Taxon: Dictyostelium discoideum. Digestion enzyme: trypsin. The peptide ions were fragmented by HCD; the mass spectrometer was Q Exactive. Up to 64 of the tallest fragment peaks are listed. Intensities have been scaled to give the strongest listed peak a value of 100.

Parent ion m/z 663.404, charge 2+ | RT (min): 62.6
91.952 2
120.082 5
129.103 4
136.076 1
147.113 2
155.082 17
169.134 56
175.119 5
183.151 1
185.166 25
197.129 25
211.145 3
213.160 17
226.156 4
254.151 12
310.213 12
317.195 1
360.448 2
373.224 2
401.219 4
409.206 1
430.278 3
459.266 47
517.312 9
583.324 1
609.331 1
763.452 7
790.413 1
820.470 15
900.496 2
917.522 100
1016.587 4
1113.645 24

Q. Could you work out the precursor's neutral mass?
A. 1324.793 Da, i.e. (m/z − 1.00728) × 2.

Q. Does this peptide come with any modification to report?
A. No, nothing to report.

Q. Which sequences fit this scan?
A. VLPVPGVFSLAAR, probability 99%

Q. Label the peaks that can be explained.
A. 175.119 y1; 317.195 y3; 430.278 y4; 517.312 y5; 763.452 y7; 820.470 y8; 917.522 y9; 459.266 y9++; 1016.587 y10; 1113.645 y11; 213.160 b2; 310.213 b3; 373.224 y7-H2O++; 900.496 y9-NH3; 185.166 a2; 155.082 int PG; 169.134 int PV-CO; 183.151 int LP-CO; 197.129 int PV; 211.145 int LP; 254.151 int VPG; 401.219 int PGVF; 120.082 F immonium

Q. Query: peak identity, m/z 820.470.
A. That peak, m/z 820.470, is y8: the last 8 residues (GVFSLAAR), charge 1+.

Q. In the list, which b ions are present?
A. b2 and b3.